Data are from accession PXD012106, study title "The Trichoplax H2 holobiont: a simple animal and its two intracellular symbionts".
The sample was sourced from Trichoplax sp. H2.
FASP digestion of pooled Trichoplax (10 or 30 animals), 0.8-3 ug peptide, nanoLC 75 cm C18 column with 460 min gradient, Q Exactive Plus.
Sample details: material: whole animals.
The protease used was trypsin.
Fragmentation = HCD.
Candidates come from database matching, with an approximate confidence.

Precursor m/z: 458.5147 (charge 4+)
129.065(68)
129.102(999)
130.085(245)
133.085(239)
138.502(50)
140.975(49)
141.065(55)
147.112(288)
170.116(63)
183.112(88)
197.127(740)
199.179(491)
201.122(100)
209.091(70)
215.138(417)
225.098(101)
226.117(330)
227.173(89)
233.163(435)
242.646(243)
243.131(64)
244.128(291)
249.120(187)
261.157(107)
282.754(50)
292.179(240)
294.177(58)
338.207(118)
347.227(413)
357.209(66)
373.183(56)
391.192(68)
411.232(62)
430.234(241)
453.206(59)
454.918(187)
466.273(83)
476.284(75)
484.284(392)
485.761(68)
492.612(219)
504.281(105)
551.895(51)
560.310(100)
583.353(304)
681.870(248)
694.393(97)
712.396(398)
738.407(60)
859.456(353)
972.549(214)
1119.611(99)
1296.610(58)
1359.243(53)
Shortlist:
* ELLLDKFLFEVHSLK, probability 0.99
Mods: none; Molecular formula: C88H139N19O23; Matched intensity: 76%; Cleavages seen: 11 of 14; From protein: Protein kinase domain-containing protein (TRIADDRAFT_57937, B3S261); Location: 336-350
Annotation: 129.102 -> y1-H2O; 130.085 -> y1-NH3; 147.112 -> y1; 183.112 -> SL-H2O internal; 199.179 -> LL-CO internal; 201.122 -> SL internal; 215.138 -> a2; 225.098 -> HS internal; 227.173 -> LL internal; 233.163 -> FL-CO internal; 242.646 -> y4(2+); 243.131 -> b2; 244.128 -> DK internal; 261.157 -> FL internal; 292.179 -> y5(2+); 338.207 -> b3-H2O; 347.227 -> y3; 357.209 -> LDK internal; 391.192 -> DKF internal; 430.234 -> y7(2+); 453.206 -> EVHS internal; 454.918 -> y11(3+); 466.273 -> y4-H2O; 484.284 -> y4; 492.612 -> y12(3+); 504.281 -> LDKF internal; 560.310 -> y9(2+); 583.353 -> y5; 681.870 -> y11(2+); 712.396 -> y6; 738.407 -> y12(2+); 859.456 -> y7; 972.549 -> y8; 1119.611 -> y9